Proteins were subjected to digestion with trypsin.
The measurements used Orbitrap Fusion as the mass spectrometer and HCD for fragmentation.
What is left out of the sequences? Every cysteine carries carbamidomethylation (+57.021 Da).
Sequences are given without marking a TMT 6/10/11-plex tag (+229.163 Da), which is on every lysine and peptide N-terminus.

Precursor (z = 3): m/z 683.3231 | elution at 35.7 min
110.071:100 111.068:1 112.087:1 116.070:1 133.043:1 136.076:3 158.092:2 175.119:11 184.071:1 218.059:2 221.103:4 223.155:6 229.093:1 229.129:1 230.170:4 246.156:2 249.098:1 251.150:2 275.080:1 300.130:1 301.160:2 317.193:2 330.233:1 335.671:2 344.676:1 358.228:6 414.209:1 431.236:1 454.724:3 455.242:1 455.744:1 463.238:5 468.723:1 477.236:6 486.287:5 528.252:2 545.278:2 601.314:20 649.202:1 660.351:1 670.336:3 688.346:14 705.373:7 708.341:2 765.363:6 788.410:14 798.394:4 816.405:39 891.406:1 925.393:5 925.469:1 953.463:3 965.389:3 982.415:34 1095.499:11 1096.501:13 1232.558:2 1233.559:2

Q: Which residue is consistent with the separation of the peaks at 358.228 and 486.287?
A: A gap of 128.059 fits glutamine (Q), residue mass 128.059.

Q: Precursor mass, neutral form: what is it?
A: Mass (neutral) 2046.947 Da, computed as (m/z − 1.00728) × 3.

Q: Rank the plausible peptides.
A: QQDSQHIGCGYNNAAR [0.99]

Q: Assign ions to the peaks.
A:
| m/z | ion |
|---|---|
| 175.119 | y1 |
| 246.156 | y2 |
| 317.193 | y3 |
| 431.236 | y4 |
| 545.278 | y5 |
| 708.341 | y6 |
| 765.363 | y7 |
| 925.393 | y8 |
| 982.415 | y9 |
| 1095.499 | y10 |
| 1232.558 | y11 |
| 358.228 | b1 |
| 486.287 | b2 |
| 601.314 | b3 |
| 688.346 | b4 |
| 816.405 | b5 |
| 953.463 | b6 |
| 477.236 | b6^2 |
| 158.092 | y1-NH3 |
| 229.129 | y2-NH3 |
| 414.209 | y4-NH3 |
| 528.252 | y5-NH3 |
| 965.389 | y9-NH3 |
| 670.336 | b4-H2O |
| 798.394 | b5-H2O |
| 468.723 | b6-NH3^2 |
| 330.233 | a1 |
| 660.351 | a4 |
| 788.410 | a5 |
| 925.469 | a6 |
| 218.059 | int. GC |
| 223.155 | int. HI-CO |
| 229.093 | int. NN |
| 251.150 | int. HI |
| 275.080 | int. GCG |
| 300.130 | int. NNA |
| 110.071 | immonium H |
| 112.087 | immonium R-NH3 |
| 133.043 | immonium C(cam) |
| 136.076 | immonium Y |
| 230.170 | intact tag |
| 1096.501 | y10+i |
| 1233.559 | y11+i |